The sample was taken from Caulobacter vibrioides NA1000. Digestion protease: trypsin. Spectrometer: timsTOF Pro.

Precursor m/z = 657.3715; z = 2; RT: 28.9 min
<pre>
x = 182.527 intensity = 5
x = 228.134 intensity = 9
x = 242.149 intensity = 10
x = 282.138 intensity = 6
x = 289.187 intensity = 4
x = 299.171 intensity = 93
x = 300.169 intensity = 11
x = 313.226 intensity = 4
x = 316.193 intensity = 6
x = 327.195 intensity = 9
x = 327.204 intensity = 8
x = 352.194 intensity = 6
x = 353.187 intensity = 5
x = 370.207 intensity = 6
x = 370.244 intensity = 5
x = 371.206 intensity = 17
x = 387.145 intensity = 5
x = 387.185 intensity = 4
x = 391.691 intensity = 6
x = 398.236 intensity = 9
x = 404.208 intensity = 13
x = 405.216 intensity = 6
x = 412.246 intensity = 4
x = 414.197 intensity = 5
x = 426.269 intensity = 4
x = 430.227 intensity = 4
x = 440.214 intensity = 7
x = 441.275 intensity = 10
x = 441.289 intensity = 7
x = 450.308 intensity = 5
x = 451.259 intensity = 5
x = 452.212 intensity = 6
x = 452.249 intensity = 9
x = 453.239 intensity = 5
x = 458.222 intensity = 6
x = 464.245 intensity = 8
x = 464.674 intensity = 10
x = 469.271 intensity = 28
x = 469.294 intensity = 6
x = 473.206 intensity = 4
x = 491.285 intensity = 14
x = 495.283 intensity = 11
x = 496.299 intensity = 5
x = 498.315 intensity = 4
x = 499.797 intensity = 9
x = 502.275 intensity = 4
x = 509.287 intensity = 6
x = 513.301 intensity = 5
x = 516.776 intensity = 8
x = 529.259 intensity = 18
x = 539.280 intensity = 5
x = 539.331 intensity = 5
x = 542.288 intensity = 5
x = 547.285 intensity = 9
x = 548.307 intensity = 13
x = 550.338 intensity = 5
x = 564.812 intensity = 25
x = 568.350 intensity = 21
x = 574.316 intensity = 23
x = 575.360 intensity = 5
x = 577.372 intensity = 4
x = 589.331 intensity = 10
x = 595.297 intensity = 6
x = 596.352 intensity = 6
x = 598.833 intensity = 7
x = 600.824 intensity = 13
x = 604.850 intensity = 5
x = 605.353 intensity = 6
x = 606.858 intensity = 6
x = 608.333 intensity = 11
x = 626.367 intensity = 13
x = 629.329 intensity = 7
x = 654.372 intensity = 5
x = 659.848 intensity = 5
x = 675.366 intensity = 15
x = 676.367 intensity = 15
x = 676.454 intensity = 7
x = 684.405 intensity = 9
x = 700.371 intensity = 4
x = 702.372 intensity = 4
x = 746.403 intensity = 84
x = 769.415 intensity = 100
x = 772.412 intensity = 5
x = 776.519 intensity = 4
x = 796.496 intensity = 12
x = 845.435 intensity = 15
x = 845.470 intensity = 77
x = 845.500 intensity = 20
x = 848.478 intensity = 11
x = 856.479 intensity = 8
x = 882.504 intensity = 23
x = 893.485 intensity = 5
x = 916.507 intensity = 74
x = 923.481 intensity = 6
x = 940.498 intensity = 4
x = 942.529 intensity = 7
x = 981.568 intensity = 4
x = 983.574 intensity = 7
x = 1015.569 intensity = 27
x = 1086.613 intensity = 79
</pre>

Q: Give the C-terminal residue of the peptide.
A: K (lysine).

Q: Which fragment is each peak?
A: {"228.134": "b2", "242.149": "AVA internal", "289.187": "y3", "299.171": "b3", "370.207": "QAVA internal", "370.244": "a4", "387.185": "y4-NH3", "398.236": "b4", "404.208": "y4", "451.259": "b5-H2O", "452.249": "b5-NH3", "469.271": "b5", "550.338": "b6-H2O", "568.350": "b6", "574.316": "y6", "598.833": "y13-H2O^2+", "675.366": "y7", "746.403": "y8", "845.470": "y9", "916.507": "y10", "1015.569": "y11", "1086.613": "y12"}

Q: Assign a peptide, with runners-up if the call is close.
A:
1) VQAVAVATGLDAAK, 0.99

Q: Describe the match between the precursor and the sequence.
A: Referenced to the computed m/z of 657.3748, the error is -5.0 ppm.

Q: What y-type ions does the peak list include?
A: y3, y4, y6, y7, y8, y9, y10, y11 and y12.

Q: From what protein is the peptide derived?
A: Pyruvate, phosphate dikinase (CCNA_01538, A0A0H3C7L8), residues 654 to 667.